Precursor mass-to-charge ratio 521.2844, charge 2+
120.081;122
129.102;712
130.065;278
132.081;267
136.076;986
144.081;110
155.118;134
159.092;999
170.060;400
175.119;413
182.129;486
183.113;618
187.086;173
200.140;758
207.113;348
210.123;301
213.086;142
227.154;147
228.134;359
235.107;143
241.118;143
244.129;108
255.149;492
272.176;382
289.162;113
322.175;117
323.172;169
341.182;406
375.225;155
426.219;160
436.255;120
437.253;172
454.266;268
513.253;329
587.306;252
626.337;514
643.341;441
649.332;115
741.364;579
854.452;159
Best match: QVINPDKLD
Conf.: 0.90
Modifications: none; Molecular formula: C45H76N12O16; Calculated mass: 1040.5502 Da; Error: +3.9 ppm; Share of listed intensity explained: 16%; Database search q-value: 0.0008; Protein: Large ribosomal subunit protein bL32 (rpmF, Q73NX7); Stretches of unproven order: Q1-V2, I3-N4, P5-D6, K7-D9
Peaks accounted for: 375.225: y3 +KLD, 587.306: y5 +PD, 228.134: b2 +QV, 210.123: b2-18, 437.253: b4-18, 649.332: b6-18, 200.140: a2

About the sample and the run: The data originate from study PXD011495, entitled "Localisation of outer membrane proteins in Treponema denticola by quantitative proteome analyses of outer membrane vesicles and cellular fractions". Species of origin: Treponema denticola ATCC 35405. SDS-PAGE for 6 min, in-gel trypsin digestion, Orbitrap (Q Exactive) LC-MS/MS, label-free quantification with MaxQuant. Sample conditions: strain: ATCC 35405. Enzyme: trypsin. The spectra were recorded on Q Exactive.